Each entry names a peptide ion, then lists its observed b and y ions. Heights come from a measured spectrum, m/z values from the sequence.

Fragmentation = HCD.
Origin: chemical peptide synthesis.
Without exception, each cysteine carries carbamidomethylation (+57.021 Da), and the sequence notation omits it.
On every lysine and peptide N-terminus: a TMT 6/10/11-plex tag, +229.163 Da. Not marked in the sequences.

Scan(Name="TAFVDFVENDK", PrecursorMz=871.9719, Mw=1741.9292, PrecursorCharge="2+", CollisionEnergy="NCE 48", productMz=[980.525, 910.487, 833.457, 763.419, 734.388, 648.392, 605.346, 549.323, 491.303, 402.255, 376.276, 331.218], intensity=[2, 5, 2, 54, 4, 10, 7, 50, 7, 100, 57, 94], label=["y6", "b6", "y5", "b5", "y4", "b4", "y3", "b3", "y2", "b2", "y1", "b1"])

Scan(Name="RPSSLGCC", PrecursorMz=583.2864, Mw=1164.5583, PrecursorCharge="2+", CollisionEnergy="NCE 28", productMz=[987.524, 827.494, 780.302, 770.472, 657.388, 570.356, 494.266, 414.250, 396.101, 386.271, 385.740, 339.079, 329.198, 179.048], intensity=[7, 18, 4, 15, 6, 3, 32, 10, 9, 43, 11, 28, 10, 100], label=["b7", "b6", "y7", "b5", "b4", "b3", "b7++", "b6++", "y3", "b1", "b5++", "y2", "b4++", "y1"])

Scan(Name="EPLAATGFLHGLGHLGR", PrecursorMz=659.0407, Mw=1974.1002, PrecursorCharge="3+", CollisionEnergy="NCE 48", productMz=[1163.643, 1129.646, 1016.561, 959.553, 869.493, 846.469, 812.472, 711.424, 709.410, 662.367, 652.389, 640.387, 633.856, 569.350, 539.305, 482.283, 456.266, 423.738, 359.213, 355.209, 345.224, 232.140, 175.119], intensity=[1, 1, 6, 4, 27, 18, 12, 31, 54, 1, 12, 76, 1, 70, 21, 9, 34, 7, 100, 3, 12, 16, 22], label=["y11", "b9", "b8", "y9", "b7", "y8", "b6", "b5", "y7", "b11++", "y6", "b4", "b10++", "b3", "y5", "y4", "b2", "y8++", "b1", "y7++", "y3", "y2", "y1"])

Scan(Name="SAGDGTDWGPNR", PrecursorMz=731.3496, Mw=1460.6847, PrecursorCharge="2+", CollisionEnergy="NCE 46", productMz=[1145.497, 1076.485, 1074.460, 1019.463, 1017.438, 902.411, 833.384, 744.342, 718.357, 629.315, 617.309, 560.288, 445.261, 443.236, 423.199, 388.239, 386.215, 317.202, 289.162, 175.119], intensity=[1, 2, 2, 1, 1, 18, 41, 3, 8, 100, 11, 42, 11, 21, 1, 16, 11, 36, 2, 54], label=["y11", "b9", "y10", "b8", "y9", "y8", "b7", "y6", "b6", "y5", "b5", "b4", "b3", "y4", "y7++", "b2", "y3", "b1", "y2", "y1"])

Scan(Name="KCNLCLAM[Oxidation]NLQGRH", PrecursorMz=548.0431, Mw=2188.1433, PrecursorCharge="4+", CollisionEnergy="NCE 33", productMz=[942.457, 871.420, 790.412, 733.390, 724.385, 678.699, 659.872, 624.354, 610.342, 567.812, 497.258, 487.797, 436.214, 431.254, 374.233, 369.199, 362.696, 312.178, 305.675, 294.218, 156.077], intensity=[2, 6, 20, 18, 22, 8, 86, 75, 24, 100, 57, 39, 4, 24, 2, 27, 3, 2, 3, 2, 38], label=["y8", "y7", "b9++", "b8++", "y6", "b13+++", "b7++", "b6++", "y5", "b5++", "y4", "b4++", "y7++", "b3++", "b2++", "y3", "y6++", "y2", "y5++", "b1++", "y1"])